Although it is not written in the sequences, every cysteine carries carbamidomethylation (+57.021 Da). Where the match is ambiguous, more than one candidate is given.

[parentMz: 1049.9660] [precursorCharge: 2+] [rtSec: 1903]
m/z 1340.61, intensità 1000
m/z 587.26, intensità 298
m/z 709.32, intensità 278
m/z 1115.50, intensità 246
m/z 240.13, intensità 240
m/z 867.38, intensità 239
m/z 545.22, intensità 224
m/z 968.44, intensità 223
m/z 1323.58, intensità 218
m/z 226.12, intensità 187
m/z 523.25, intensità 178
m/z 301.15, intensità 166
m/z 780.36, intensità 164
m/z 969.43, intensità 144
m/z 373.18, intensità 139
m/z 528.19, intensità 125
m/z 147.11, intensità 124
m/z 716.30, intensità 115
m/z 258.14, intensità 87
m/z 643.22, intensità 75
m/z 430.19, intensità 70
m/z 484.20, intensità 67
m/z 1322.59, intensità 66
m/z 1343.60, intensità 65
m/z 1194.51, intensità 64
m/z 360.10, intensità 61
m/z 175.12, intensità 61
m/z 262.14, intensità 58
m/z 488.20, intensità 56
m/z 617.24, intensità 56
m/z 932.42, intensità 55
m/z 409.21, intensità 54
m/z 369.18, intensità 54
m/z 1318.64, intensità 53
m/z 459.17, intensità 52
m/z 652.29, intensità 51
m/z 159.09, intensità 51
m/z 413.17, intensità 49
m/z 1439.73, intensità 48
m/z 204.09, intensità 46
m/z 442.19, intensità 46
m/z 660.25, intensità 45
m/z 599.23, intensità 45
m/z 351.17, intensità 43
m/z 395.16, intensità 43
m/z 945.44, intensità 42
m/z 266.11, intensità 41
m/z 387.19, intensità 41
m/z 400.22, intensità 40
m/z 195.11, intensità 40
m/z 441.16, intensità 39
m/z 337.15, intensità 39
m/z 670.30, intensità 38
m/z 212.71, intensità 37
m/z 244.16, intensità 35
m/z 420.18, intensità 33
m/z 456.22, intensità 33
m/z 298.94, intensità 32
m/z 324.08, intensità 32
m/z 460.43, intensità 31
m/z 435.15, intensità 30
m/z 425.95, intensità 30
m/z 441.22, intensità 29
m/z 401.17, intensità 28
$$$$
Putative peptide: (carb)-EKEDDVPQFTSAGENFDK, probability 0.99
Mods: carbamylation on the N-terminus
Chemical formula: C89H131N23O36
Mass error: +2.3 ppm
Intensity explained: 67%
Source protein: Cytosol aminopeptidase (LAP3, P28838)
Residues: 44-61
Organism: Homo sapiens
Explained peaks: y12 = 1340.61 | y6 = 709.32 | y10 = 1115.50 | KE-18 internal = 240.13 | y8 = 867.38 | b4 = 545.22 | y9 = 968.44 | y12-17 = 1323.58 | PQ internal = 226.12 | y4 = 523.25 | b2 = 301.15 | y7 = 780.36 | b4-17 = 528.19 | y1 = 147.11 | KE internal = 258.14 | b5-17 = 643.22 | b3 = 430.19 | y12-18 = 1322.59 | EDD internal = 360.10 | y2 = 262.14 | KEDD internal = 488.20 | y3 = 409.21 | EDDV internal = 459.17 | y5 = 652.29 | b3-17 = 413.17 | b5 = 660.25

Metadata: Organism(s): Homo sapiens. Digestion enzyme: trypsin. Fragmentation: HCD.